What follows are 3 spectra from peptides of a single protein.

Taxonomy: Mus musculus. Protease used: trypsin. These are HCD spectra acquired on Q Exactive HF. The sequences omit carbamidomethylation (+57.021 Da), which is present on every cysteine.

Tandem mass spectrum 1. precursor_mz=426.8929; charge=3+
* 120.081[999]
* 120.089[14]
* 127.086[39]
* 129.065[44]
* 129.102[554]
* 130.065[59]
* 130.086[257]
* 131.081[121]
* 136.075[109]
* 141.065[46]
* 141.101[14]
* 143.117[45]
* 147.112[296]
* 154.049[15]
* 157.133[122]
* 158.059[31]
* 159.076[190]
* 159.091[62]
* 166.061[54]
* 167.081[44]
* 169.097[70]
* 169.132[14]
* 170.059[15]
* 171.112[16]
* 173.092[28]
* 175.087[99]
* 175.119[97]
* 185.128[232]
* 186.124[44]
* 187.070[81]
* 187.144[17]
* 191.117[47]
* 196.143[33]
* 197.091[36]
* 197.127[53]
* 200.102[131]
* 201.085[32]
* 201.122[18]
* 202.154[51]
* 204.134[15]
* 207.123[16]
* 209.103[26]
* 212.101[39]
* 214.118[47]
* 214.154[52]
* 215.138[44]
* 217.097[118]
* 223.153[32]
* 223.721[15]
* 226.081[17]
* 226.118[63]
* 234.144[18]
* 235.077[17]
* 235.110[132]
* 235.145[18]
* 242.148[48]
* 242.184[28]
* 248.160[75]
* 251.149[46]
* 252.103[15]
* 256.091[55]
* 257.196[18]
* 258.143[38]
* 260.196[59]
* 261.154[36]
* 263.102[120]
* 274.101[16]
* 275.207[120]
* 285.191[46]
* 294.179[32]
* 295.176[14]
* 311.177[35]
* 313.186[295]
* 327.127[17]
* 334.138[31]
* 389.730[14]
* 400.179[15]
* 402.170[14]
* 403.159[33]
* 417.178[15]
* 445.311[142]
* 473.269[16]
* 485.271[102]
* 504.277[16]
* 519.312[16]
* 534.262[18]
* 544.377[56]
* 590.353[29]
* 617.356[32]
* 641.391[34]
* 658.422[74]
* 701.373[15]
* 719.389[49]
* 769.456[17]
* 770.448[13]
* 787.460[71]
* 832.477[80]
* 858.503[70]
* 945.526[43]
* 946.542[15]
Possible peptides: {"FDASAENVGIKK": "99%"}
Peak labels: imm. F at 120.081, y1-H2O at 129.102, y1 at 147.112, y1-NH3 at 130.086, y4 at 445.311, b2 at 263.102, y2 at 275.207, y6 at 658.422, y7 at 787.460, y8 at 858.503, y5 at 544.377, int DAS-H2O at 256.091, y9 at 945.526, y6-NH3 at 641.391, b4-H2O at 403.159, b3 at 334.138, y2-H2O at 257.196, y7-H2O at 769.456, int DAS at 274.101, y9++ at 473.269, int ENVG at 400.179

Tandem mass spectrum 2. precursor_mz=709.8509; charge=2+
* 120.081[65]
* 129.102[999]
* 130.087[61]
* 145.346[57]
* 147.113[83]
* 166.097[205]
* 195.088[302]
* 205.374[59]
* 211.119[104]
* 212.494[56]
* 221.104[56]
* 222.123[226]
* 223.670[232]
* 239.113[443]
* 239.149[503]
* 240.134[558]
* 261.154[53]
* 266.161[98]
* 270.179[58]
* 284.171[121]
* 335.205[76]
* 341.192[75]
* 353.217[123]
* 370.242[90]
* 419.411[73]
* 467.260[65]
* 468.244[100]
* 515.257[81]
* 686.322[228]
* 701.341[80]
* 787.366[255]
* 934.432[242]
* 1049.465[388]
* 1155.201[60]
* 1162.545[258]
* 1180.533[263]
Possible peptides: {"QKLDFTGNSSGHK": "99%"}
Peak labels: y1-H2O at 129.102, b2-NH3 at 240.134, b2-H2O at 239.149, y10 at 1049.465, int GH at 195.088, y11 at 1162.545, y8 at 787.366, y9 at 934.432, y7 at 686.322, b3-NH3 at 353.217, y2 at 284.171, b4-NH3 at 468.244, y2-H2O at 266.161, b3 at 370.242, y1 at 147.113, y5 at 515.257, parent-NH3++ at 701.341, y3 at 341.192, imm. F at 120.081, b4-H2O at 467.260, y1-NH3 at 130.087

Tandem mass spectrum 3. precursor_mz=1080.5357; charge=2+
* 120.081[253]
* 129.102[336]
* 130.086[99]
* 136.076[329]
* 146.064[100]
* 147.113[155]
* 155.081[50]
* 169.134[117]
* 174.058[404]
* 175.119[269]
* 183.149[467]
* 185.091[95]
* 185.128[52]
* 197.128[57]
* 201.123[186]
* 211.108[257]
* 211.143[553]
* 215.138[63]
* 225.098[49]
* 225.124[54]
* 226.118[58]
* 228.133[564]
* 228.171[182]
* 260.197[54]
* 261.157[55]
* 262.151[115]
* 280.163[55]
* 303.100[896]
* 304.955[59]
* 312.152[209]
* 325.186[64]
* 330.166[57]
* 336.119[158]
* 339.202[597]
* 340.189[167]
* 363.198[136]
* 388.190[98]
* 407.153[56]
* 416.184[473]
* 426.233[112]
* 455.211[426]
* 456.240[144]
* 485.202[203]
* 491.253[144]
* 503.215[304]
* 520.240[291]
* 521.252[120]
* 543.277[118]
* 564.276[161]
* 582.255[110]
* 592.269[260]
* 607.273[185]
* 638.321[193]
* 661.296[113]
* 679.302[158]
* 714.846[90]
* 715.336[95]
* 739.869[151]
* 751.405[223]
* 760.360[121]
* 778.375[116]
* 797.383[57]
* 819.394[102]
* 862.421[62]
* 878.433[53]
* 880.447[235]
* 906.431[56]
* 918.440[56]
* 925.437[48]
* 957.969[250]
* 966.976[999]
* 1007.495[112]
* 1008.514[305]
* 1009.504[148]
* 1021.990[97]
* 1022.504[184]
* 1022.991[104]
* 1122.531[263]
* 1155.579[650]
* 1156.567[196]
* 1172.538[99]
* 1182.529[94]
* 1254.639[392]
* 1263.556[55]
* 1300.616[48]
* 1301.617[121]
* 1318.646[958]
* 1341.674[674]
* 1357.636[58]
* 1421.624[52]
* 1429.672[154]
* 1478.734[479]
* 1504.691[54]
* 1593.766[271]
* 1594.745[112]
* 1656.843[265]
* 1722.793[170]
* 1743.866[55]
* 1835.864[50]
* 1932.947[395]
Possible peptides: {"VQPLEDHSVFQELFQTSR": "99%"}
Peak labels: y16++ at 966.976, y11 at 1341.674, y9 at 1155.579, int QPL at 339.202, b2 at 228.133, y12 at 1478.734, int PLED at 455.211, y16 at 1932.947, y10 at 1254.639, y8 at 1008.514, y13 at 1593.766, y1 at 175.119, int PLEDH at 592.269, b2-NH3 at 211.108, imm. F at 120.081, y16-H2O++ at 957.969, y7 at 880.447, y6 at 751.405, y5 at 638.321, y17-NH3++ at 1022.504, y14 at 1722.793, int PLEDHS at 679.302, y12++ at 739.869, y4 at 491.253, y3 at 363.198, y2 at 262.151, b7 at 819.394, y17-H2O++ at 1021.990, b3 at 325.186, y13++ at 797.383, b8 at 906.431, y15++ at 918.440, a8 at 878.433, y15 at 1835.864

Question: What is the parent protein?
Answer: Proliferation marker protein Ki-67 (Mki67, E9PVX6).